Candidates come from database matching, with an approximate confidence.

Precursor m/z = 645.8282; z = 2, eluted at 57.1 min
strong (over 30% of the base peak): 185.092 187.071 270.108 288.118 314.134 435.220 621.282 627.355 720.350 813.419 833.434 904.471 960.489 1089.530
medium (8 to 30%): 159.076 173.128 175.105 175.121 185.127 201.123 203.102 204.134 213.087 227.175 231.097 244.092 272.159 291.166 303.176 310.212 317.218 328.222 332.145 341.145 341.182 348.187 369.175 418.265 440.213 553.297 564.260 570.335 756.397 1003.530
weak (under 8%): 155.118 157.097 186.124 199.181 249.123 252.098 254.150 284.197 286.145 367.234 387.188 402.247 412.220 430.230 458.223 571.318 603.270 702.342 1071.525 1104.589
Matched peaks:
- internal VG, 157.097
- a_2+, 159.076
- internal TV-CO, 173.128
- internal AL, 185.127
- y_2-H2O+, 186.124
- b_2+, 187.071
- internal TV, 201.123
- internal ET-CO, 203.102
- y_2+, 204.134
- internal ET-H2O, 213.087
- internal ET, 231.097
- internal TVA-H2O, 254.150
- b_3-H2O+, 270.108
- internal TVA, 272.159
- internal VAL, 284.197
- b_3+, 288.118
- y_3+, 291.166
- y_4+, 348.187
- b_4-H2O+, 369.175
- b_4+, 387.188
- a_5+, 430.230
- y_5+, 435.220
- b_5-H2O+, 440.213
- b_5+, 458.223
- b_6-H2O+, 553.297
- y_6+, 564.260
- y_7-H2O+, 603.270
- y_7+, 621.282
- y_8-H2O+, 702.342
- y_8+, 720.350
- y_9+, 833.434
- y_10+, 904.471
- y_11+, 1003.530
- y_12+, 1104.589
Shortlist: {"GETVALVGESGSGK": "99%"}
Modified residues: none
Calculated monoisotopic mass: 1289.6463 Da
Error: -3.5 ppm
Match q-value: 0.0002
Source protein: Oligopeptide/dipeptide uptake family ABC transporter, ATP-binding protein (yejF, Q5LMM9)
Order not fixed by the main ion series: G1-E2, G13-K14

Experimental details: Species in the dataset: Alteromonas macleodii and Ruegeria pomeroyi DSS-3. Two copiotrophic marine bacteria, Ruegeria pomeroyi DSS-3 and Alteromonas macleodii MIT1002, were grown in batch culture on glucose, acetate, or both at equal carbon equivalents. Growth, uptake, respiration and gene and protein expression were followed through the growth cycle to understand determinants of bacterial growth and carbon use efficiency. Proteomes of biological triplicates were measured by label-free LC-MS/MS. Conditions of this sample: strain: DSS-3; material: cells; medium: acetate. Proteins were cut into peptides with trypsin. Measurements were performed with Orbitrap Fusion as the instrument.